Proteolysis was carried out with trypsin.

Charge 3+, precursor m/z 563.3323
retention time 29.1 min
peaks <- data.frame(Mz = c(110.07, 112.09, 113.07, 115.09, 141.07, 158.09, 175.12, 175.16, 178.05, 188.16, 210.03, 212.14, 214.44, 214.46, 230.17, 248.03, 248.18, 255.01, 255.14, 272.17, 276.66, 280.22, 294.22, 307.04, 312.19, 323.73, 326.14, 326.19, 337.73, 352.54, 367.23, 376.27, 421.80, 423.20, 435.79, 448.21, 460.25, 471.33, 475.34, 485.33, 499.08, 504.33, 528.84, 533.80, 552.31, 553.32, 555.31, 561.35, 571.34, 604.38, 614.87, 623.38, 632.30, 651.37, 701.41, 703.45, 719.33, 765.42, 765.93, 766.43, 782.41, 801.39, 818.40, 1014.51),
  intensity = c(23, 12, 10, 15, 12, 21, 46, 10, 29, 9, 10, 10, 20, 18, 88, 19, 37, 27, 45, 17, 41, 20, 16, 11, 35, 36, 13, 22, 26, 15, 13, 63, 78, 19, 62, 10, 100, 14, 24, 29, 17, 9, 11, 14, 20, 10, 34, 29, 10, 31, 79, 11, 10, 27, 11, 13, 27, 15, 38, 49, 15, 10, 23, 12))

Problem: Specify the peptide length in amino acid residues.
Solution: The peptide is 12 residues long.

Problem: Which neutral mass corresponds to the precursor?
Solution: The m/z less the proton mass (1.00728), all multiplied by 3, is 1686.975 Da.

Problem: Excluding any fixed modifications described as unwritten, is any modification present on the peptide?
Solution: Yes, namely a TMT 6/10/11-plex tag on the N-terminus and a TMT 6/10/11-plex tag on K1.

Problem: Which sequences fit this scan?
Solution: [TMT6plex]-K[TMT6plex]SPVVSGDTSPR, firm, 99%

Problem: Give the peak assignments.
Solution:
- immonium R-NH3, 112.09
- y1-NH3, 158.09
- y1, 175.12
- whole tag, 230.17
- y2-NH3, 255.14
- y2, 272.17
- b1++, 294.22
- b2++, 337.73
- b4++, 435.79
- y4, 460.25
- b5++, 485.33
- b6++, 528.84
- b8++, 614.87
- y6, 632.30
- y7, 719.33
- y8, 818.40
- y10, 1014.51

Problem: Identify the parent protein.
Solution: Microtubule-associated protein tau (MAPT, P10636), residues 712 to 723.

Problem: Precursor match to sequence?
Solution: The computed m/z is 563.3296; the error is therefore +4.8 ppm.

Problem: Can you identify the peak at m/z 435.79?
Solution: mz=435.79; ion=b4++; description=the first 4 residues (KSPV), charge 2+

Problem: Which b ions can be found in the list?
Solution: b1, b2, b4, b5, b6 and b8.